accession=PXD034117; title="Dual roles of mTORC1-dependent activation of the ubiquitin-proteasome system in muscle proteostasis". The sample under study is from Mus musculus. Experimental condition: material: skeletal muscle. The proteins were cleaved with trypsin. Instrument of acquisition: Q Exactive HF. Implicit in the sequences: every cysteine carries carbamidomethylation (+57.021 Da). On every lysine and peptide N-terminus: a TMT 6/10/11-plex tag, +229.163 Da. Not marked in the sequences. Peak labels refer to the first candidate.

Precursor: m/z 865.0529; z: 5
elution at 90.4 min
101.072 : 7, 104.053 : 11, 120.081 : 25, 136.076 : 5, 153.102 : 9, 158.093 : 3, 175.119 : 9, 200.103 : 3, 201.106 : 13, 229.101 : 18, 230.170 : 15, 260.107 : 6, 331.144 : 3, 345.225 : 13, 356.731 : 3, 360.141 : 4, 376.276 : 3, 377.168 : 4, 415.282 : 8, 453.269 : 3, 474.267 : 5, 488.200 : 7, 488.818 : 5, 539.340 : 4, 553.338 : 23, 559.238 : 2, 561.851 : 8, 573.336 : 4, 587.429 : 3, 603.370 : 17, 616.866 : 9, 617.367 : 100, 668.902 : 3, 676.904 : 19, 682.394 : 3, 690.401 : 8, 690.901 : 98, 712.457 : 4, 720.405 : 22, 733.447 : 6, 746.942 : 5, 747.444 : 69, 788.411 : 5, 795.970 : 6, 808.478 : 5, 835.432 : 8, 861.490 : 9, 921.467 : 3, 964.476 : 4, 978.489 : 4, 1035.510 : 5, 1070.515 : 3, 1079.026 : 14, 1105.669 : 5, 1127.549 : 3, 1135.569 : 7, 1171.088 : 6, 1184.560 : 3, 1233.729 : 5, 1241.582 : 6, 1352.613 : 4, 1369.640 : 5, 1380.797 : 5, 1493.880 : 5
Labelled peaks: 101.07 Imm-Q | 104.05 Imm-M | 120.08 Imm-F | 136.08 Imm-Y | 158.09 y1-NH3 | 175.12 y1 | 200.10 int QA | 201.11 int PM-CO | 229.10 int PM | 230.17 cleaved tag | 260.11 int MQ | 331.14 int MQA | 345.23 y3 | 360.14 int PMM | 415.28 b3++ | 474.27 y4 | 488.20 int PMMQ | 488.82 b4++ | 553.34 b5++ | 559.24 int PMMQA | 573.34 y5 | 587.43 b1 | 617.37 b6++ | 682.39 b7-NH3++ | 690.90 b7++ | 720.41 y6 | 747.44 b8++ | 795.97 b9++ | 835.43 y7 | 861.49 b10++ | 921.47 y14++ | 964.48 y8 | 978.49 y15++ | 1035.51 y16++ | 1070.52 y17-NH3++ | 1079.03 y17++ | 1105.67 b5 | 1127.55 y9 | 1135.57 y18++ | 1171.09 y19++ | 1184.56 y10 | 1233.73 b6 | 1241.58 y11 | 1352.61 y12-NH3 | 1369.64 y12 | 1380.80 b7 | 1493.88 b8
Shortlist:
1) KIEFEQFLPMMQAISNNKDQGGYEDFVEGLR (very strong, 99%)
Mods: only the fixed ones
Precursor mass error: +2.6 ppm
Share of listed intensity explained: 84%
Protein match: Myosin light chain 1/3, skeletal muscle isoform (Myl1, P05977)
Position in protein: 101-131
Species: Mus musculus
Precursor neutral mass: 4320.228 Da